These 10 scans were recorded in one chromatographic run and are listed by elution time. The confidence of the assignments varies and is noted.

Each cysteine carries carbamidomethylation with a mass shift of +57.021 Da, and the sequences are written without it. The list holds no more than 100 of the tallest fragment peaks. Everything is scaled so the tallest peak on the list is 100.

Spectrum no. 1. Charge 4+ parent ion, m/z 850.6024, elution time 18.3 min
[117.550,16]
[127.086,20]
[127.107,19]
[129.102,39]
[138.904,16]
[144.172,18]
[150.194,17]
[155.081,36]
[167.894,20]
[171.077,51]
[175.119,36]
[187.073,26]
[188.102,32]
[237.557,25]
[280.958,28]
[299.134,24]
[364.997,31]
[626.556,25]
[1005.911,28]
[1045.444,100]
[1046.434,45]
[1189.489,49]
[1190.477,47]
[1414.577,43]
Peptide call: no reliable match
Neutral mass: 3398.380 Da

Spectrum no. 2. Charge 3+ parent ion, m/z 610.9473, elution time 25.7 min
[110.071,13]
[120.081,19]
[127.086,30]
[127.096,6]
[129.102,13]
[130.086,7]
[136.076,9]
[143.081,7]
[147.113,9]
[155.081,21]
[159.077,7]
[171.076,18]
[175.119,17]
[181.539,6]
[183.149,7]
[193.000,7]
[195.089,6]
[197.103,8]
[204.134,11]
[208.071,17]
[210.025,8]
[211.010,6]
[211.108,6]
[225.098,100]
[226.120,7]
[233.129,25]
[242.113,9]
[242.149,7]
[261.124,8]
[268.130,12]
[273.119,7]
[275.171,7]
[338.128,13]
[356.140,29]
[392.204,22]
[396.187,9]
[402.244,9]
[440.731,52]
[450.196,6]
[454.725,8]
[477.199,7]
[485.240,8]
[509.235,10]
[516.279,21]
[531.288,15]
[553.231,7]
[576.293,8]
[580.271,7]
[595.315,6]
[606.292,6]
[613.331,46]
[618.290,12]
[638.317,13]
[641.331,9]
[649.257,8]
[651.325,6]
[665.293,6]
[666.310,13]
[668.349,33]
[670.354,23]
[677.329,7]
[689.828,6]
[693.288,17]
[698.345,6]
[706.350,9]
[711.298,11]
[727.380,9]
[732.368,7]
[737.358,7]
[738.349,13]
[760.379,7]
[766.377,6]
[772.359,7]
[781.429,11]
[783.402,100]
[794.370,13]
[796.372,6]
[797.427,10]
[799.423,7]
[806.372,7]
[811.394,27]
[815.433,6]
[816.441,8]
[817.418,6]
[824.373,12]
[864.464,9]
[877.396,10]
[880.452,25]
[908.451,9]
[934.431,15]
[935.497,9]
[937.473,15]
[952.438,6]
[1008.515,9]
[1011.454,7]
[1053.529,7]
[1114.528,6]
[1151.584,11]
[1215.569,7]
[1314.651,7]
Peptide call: SHMPYTDAM(ox)IHEVQR
Assignment confidence: 0.99
Modified residues: oxidation on M9; Intensity explained: 25%; Cleavages seen: 10 of 14; Neutral mass: 1829.820 Da
Explained peaks: 110.071 immonium H | 136.076 immonium Y | 175.119 y(1) | 197.103 a(2) | 225.098 b(2) | 338.128 b(3)-H2O | 356.140 b(3) | 402.244 y(3) | 477.199 PYTD internal | 531.288 y(4) | 651.325 y(5)-NH3 | 668.349 y(5) | 689.828 y(11)(2+) | 706.350 y(12)-CH4SO(2+) | 738.349 y(12)(2+) | 781.429 y(6) | 864.464 y(7)-CH4SO | 1114.528 y(9) | 1151.584 y(10)-CH4SO | 1215.569 y(10) | 1314.651 y(11)-CH4SO

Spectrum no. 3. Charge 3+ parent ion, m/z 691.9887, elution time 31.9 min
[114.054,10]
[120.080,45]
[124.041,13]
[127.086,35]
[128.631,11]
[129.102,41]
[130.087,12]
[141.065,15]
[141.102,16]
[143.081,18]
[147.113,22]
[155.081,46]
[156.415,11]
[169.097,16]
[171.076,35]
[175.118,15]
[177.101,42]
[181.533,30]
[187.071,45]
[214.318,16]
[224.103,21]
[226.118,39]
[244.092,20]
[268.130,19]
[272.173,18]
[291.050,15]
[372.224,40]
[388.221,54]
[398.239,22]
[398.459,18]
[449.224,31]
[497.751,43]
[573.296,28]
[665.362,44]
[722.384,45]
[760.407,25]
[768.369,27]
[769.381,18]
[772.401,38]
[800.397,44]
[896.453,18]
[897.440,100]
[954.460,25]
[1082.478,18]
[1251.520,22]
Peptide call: no peptide assigned
Neutral mass: 2072.944 Da

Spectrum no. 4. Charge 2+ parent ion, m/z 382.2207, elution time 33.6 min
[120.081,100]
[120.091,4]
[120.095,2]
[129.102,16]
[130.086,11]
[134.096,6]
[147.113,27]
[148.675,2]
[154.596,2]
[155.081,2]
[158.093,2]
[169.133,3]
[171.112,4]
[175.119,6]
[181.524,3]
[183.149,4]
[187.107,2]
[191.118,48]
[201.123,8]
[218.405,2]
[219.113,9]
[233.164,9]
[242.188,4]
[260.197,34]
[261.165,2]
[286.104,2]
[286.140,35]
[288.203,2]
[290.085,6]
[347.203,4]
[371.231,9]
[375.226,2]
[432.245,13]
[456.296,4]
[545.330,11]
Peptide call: AFIGDIK
Assignment confidence: 0.90
Modified residues: none; Intensity explained: 79%; Cleavages seen: 5 of 6; Taxon: Mus musculus; Neutral mass: 762.427 Da
Explained peaks: 120.081 immonium F | 129.102 y(1)-H2O | 130.086 y(1)-NH3 | 147.113 y(1) | 171.112 IG internal | 191.118 a(2) | 219.113 b(2) | 242.188 y(2)-H2O | 260.197 y(2) | 286.140 IGD internal | 375.226 y(3) | 432.245 y(4) | 545.330 y(5)

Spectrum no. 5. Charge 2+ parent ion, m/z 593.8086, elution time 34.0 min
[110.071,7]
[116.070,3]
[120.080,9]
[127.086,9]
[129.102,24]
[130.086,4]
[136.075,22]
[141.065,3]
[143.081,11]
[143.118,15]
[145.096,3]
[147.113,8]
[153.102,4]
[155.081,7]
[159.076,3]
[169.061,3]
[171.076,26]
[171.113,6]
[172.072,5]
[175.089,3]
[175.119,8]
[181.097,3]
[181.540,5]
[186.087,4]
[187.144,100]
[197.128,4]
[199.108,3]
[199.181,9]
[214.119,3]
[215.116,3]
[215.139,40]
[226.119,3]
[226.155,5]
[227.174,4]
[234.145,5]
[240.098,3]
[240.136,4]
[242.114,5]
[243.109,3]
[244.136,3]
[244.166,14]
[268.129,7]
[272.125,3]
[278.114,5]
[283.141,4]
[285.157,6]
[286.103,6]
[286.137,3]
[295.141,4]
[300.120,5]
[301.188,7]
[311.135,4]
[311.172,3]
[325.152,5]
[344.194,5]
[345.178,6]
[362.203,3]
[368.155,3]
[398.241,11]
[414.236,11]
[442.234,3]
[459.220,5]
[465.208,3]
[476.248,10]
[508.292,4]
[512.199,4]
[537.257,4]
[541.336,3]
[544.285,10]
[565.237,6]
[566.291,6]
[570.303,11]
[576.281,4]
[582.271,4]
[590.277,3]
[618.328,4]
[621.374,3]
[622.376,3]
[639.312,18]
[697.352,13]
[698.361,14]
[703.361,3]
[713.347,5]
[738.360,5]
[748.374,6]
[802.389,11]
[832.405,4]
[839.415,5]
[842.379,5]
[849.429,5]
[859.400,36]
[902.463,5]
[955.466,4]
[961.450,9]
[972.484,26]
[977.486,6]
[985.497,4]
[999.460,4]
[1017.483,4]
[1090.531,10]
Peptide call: TLLGYYNQSK
Assignment confidence: 0.99
Modified residues: none; Intensity explained: 41%; Cleavages seen: 7 of 9; Neutral mass: 1185.603 Da
Explained peaks: 129.102 y(1)-H2O | 130.086 y(1)-NH3 | 136.075 immonium Y | 147.113 y(1) | 187.144 a(2) | 197.128 b(2)-H2O | 215.139 b(2) | 234.145 y(2) | 344.194 y(3)-H2O | 345.178 y(3)-NH3 | 362.203 y(3) | 459.220 y(4)-NH3 | 476.248 y(4) | 639.312 y(5) | 842.379 y(7)-NH3 | 859.400 y(7) | 955.466 y(8)-NH3 | 972.484 y(8)

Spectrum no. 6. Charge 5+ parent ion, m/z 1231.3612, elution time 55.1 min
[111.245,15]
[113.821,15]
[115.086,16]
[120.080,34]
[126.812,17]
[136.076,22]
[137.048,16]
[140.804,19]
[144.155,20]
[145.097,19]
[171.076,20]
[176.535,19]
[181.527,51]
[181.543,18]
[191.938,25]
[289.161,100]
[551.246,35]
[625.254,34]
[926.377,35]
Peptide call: none found
Neutral mass: 6151.770 Da

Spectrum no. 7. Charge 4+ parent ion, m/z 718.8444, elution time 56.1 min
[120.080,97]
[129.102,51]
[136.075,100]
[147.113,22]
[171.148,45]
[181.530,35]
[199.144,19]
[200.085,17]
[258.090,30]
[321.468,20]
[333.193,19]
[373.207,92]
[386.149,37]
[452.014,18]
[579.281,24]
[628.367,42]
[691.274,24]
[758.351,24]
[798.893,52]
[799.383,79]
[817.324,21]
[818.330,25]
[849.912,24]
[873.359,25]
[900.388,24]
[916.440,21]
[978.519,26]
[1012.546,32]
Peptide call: no reliable match
Neutral mass: 2871.348 Da

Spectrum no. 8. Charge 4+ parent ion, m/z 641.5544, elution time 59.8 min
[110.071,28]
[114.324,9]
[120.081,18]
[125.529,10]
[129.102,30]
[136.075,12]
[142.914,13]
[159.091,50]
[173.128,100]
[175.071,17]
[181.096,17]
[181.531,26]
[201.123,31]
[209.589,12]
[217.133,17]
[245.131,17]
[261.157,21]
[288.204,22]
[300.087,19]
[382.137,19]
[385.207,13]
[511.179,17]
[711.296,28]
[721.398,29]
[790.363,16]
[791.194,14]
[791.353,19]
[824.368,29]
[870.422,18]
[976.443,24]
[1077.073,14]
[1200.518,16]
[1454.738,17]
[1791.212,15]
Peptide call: TVEDHELPTEVLSHWGVEEDNK
Assignment confidence: 0.90
Modified residues: none; Intensity explained: 56%; Cleavages seen: 7 of 21; Taxon: Mus musculus; Neutral mass: 2562.188 Da
Explained peaks: 110.071 immonium H | 129.102 y(1)-H2O | 159.091 immonium W | 173.128 a(2) | 201.123 b(2) | 261.157 y(2) | 382.137 EDH internal | 511.179 EDHE internal | 711.296 b(6) | 790.363 y(7) | 824.368 b(7) | 870.422 y(15)(2+) | 976.443 y(8) | 1200.518 y(10)

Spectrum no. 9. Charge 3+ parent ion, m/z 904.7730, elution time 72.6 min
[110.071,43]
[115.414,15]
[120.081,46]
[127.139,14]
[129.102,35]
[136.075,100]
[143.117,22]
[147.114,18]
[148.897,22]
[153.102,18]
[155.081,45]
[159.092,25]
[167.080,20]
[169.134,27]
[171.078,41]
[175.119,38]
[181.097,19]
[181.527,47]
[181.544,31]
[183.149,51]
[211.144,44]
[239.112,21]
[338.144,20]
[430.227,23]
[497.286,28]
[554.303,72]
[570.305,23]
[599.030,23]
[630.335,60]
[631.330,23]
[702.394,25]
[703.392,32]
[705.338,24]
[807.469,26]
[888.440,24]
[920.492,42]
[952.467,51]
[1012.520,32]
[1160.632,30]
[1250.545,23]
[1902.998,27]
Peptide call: no peptide assigned
Neutral mass: 2711.297 Da

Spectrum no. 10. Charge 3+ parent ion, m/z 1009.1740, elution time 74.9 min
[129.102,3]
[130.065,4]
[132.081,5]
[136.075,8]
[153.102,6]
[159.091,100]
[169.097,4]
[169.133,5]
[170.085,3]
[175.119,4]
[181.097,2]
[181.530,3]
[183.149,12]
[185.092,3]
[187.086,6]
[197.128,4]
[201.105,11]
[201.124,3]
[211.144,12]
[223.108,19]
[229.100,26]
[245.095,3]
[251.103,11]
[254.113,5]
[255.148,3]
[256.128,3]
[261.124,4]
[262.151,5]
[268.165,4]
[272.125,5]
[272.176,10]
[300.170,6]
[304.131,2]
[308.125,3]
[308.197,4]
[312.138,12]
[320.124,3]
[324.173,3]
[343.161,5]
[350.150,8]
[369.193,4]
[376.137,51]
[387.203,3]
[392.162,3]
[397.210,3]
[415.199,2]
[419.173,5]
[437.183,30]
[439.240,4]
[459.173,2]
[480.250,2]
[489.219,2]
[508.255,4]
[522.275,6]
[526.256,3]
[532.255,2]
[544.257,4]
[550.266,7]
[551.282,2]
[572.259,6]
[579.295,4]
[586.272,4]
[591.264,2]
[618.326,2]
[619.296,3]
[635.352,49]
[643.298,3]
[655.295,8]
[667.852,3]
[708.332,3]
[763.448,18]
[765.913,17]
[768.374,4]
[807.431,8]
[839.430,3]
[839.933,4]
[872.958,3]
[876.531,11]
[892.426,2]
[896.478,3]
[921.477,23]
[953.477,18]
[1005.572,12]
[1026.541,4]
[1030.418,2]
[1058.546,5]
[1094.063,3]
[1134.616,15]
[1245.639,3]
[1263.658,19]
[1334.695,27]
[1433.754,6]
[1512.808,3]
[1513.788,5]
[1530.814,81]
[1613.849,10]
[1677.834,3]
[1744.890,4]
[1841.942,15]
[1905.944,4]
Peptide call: SYWLSTTAPLPMM(ox)PVAEEEIKPYISR
Assignment confidence: 0.95
Modified residues: oxidation on M13; Intensity explained: 86%; Cleavages seen: 18 of 25; Taxon: Mus musculus; Neutral mass: 3024.500 Da
Explained peaks: 136.075 immonium Y | 159.091 immonium W | 169.097 AP internal | 169.133 PV-CO internal | 175.119 y(1) | 183.149 PL-CO internal | 197.128 PV internal | 201.105 PM-CO internal | 201.124 LS internal | 211.144 PL internal | 223.108 a(2) | 229.100 PM internal | 245.095 M(ox)P internal | 251.103 b(2) | 261.124 PY internal | 262.151 y(2) | 268.165 PVA internal | 272.176 WL-CO internal | 300.170 WL internal | 308.197 PLP internal | 350.150 YW internal | 369.193 WLS-H2O internal | 376.137 PMM(ox) internal | 387.203 WLS internal | 397.210 PVAE internal | 415.199 M(ox)PVA internal | 419.173 b(3)-H2O | 437.183 b(3) | 439.240 PLPM internal | 459.173 AEEE internal | 489.219 LPMM(ox) internal | 522.275 a(4) | 532.255 b(4)-H2O | 550.266 b(4) | 572.259 PMM(ox)PV internal | 586.272 PLPMM(ox) internal | 618.326 y(5)-NH3 | 635.352 y(5) | 643.298 PMM(ox)PVA internal | 655.295 PVAEEE internal | 667.852 y(11)(2+) | 763.448 y(6) | 765.913 y(13)(2+) | 807.431 y(14)-CH4SO(2+) | 839.430 y(14)(2+) | 839.933 y(14)(2+) M+1 | 876.531 y(7) | 892.426 b(8)-H2O | 921.477 y(16)-CH4SO(2+) | 953.477 y(16)(2+) | 1005.572 y(8) | 1026.541 y(18)-CH4SO(2+) | 1058.546 y(18)(2+) | 1094.063 y(19)(2+) | 1134.616 y(9) | 1245.639 y(10)-H2O | 1263.658 y(10) | 1334.695 y(11) | 1433.754 y(12) | 1512.808 y(13)-H2O | 1513.788 y(13)-NH3 | 1530.814 y(13) | 1613.849 y(14)-CH4SO | 1744.890 y(15)-CH4SO | 1841.942 y(16)-CH4SO | 1905.944 y(16)

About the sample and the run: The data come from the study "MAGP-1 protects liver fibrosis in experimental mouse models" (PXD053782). The sample originates from Mus musculus. The study asks how loss of the microfibril protein MFAP-2 affects the extracellular matrix in fibrotic mouse liver. Livers from Mfap2 knockout mice and wild-type littermates, both given carbon tetrachloride (CCl4) for 8 weeks, were decellularized, and the insoluble matrisome of the scaffolds was compared by label-free proteomics. Liver decellularized with NaCl then SDS and acetone wash; reduced, alkylated, PNGase F deglycosylated, digested with Lys-C and trypsin, C18 desalted; nanoLC on C18 column, Orbitrap Eclipse with FAIMS, label-free DDA with HCD. The sample: material: liver extracellular matrix scaffold; genotype: wild type (Mfap2+/+ littermate); treatment: carbon tetrachloride (CCl4) injection; time: 8 weeks of CCl4; extract: decellularized insoluble matrix, in-solution digest. Digestion enzyme: trypsin. Fragment ions were generated by HCD.